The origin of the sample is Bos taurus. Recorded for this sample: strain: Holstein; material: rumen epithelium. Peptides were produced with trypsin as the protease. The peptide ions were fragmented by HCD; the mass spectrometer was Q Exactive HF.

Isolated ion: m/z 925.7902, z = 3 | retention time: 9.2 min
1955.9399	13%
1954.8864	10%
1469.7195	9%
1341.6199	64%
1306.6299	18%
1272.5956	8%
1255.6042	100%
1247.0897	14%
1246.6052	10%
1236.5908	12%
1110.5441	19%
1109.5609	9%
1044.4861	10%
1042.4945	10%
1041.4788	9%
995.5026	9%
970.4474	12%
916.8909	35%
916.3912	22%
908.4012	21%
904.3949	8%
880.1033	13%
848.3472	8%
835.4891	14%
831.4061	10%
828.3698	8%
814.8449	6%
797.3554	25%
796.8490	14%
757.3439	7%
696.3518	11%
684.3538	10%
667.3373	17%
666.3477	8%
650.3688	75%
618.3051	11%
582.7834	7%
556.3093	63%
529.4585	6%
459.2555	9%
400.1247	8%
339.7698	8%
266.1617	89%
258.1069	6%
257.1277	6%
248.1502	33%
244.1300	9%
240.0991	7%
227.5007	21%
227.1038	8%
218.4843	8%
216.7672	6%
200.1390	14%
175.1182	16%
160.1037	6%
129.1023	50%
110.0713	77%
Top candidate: HKPEATTQEAAAAKPEATSGDQPPSAGK
How sure: 90%
Formula: C116H187N35O44 | Monoisotopic mass: 2774.3471 Da | Precursor mass error: +0.6 ppm | Cleavages seen: 9 of 27 | Species: Bos taurus | Observed mass: 2774.349 Da | Stretches of unproven order: P3-A11, P15-A17, T18-Q22, P24-K28
Peak labels: {"y(26)²⁺": 1255.60, "b(2)": 266.16, "H immonium": 110.07, "y(14)": 1341.62, "y(6)": 556.31, "y(1)-H2O": 129.10, "b(2)-H2O": 248.15, "b(22)²⁺": 1110.54, "b(13)": 1306.63, "y(7)-NH3": 667.34, "y(26)-NH3²⁺": 1247.09, "AK internal": 200.14, "y(27)³⁺": 880.10, "b(12)²⁺": 618.31, "y(11)": 1044.49, "y(26)-H2O²⁺": 1246.61, "y(15)": 1469.72, "y(5)": 459.26, "PE internal": 227.10, "y(7)-H2O": 666.35, "b(11)²⁺": 582.78, "QE-H2O internal": 240.10, "QE internal": 258.11}